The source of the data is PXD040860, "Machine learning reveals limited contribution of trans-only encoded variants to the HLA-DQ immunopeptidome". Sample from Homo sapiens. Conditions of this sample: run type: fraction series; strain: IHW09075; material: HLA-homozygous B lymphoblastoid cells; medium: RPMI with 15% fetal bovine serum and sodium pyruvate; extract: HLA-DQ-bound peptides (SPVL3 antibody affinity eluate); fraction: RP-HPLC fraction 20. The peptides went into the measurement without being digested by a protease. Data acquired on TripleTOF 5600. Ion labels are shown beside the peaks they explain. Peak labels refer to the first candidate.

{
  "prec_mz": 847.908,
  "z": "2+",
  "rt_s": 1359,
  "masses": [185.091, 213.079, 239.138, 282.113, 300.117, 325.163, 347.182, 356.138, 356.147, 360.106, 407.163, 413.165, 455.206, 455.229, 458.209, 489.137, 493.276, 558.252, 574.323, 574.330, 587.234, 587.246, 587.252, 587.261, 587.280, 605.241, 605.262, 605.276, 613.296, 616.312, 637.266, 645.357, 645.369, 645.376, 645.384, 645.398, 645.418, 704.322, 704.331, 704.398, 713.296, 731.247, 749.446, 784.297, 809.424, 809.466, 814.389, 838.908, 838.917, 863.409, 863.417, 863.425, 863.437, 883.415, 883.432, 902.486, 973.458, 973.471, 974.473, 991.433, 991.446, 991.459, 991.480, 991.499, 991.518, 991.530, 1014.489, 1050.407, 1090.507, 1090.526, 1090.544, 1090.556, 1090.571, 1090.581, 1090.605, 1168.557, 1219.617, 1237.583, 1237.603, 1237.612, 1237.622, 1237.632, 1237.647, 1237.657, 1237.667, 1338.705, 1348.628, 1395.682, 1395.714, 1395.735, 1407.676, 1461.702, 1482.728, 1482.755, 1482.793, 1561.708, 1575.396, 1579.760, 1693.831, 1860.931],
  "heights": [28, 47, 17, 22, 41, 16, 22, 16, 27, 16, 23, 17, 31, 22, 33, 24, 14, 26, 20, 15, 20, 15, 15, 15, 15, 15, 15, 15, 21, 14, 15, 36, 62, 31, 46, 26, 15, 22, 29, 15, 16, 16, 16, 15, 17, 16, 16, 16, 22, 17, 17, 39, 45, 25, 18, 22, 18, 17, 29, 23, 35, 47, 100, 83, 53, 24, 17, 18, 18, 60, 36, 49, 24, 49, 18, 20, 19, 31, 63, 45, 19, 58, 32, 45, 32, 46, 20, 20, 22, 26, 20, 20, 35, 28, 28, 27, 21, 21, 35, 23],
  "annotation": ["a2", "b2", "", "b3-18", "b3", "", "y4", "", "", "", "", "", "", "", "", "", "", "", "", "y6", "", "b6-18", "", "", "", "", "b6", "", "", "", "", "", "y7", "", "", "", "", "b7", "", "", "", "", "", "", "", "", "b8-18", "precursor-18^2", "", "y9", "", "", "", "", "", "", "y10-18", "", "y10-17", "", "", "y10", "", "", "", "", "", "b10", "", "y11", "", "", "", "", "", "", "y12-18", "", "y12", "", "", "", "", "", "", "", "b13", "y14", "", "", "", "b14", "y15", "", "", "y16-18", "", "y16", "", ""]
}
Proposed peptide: DPSGTFVQCDARAIGSA
P(correct): 99%
Elemental formula: C70H111N21O26S | Backbone bonds with an ion: 11 of 16 | Protein match: Proteasome subunit alpha type-5 (PSMA5, P28066) | Organism: Homo sapiens | Neutral mass: 1693.801 Da | Order not shown by the fragments: G4-T5, C9-D10, R12-A13, G15-A17